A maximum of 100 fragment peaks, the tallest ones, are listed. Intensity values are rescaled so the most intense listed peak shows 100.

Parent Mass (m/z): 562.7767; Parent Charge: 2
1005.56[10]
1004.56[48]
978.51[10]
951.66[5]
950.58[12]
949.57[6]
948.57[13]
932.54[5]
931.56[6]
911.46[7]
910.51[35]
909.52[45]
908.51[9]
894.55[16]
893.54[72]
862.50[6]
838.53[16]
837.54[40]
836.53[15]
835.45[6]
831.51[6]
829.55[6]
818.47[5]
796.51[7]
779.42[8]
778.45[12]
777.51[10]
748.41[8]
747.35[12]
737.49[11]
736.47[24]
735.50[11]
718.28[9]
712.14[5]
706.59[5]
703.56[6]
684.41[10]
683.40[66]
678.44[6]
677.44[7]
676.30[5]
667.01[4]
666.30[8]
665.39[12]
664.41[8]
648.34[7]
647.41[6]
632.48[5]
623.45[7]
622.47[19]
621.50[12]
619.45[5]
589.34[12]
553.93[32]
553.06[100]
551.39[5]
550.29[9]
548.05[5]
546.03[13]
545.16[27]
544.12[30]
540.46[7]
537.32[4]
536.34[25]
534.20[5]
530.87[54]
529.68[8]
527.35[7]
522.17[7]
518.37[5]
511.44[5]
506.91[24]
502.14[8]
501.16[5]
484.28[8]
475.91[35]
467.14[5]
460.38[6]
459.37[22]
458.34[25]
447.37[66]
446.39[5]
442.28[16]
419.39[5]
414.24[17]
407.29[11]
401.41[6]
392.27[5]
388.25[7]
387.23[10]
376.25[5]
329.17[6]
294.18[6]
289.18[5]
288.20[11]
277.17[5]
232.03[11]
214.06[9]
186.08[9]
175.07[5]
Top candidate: C[+71.0371]GPIFELM[+15.9949]K, 99%
Calculated mass: 1123.5406 Da
Share of listed intensity explained: 31%
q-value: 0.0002
Observed mass: 1123.539 Da
Residues whose order the peaks leave open: none
Identified fragments: 214.06 b2-H2O | 232.03 b2 | 277.17 y2-NH3 | 294.18 y2 | 329.17 b3 | 407.29 y3 | 442.28 b4 | 447.37 y7++ | 475.91 y8++ | 518.37 y4-H2O | 536.34 y4 | 537.32 y4 isotope | 589.34 b5 | 665.39 y5-H2O | 683.40 y5 | 684.41 y5 isotope | 718.28 b6 | 778.45 y6-H2O | 796.51 y6 | 831.51 b7 | 893.54 y7 | 894.55 y7 isotope | 950.58 y8 | 951.66 y8 isotope | 978.51 b8

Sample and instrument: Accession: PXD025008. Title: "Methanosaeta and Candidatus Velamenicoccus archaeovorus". Sample conditions: run type: fraction series; organism: Methanosaeta and Candidatus Velamenicoccus archaeovorus (enrichment culture); material: cells; medium: methanogenic medium with limonene as carbon source; extract: 10 000 S pellet (10kS cells); fraction: gel slice 02. Proteolysis: trypsin. Which instrument and fragmentation? LTQ Orbitrap Velos and CID. Fragments were measured at unit resolution, so match them within 0.5 m/z.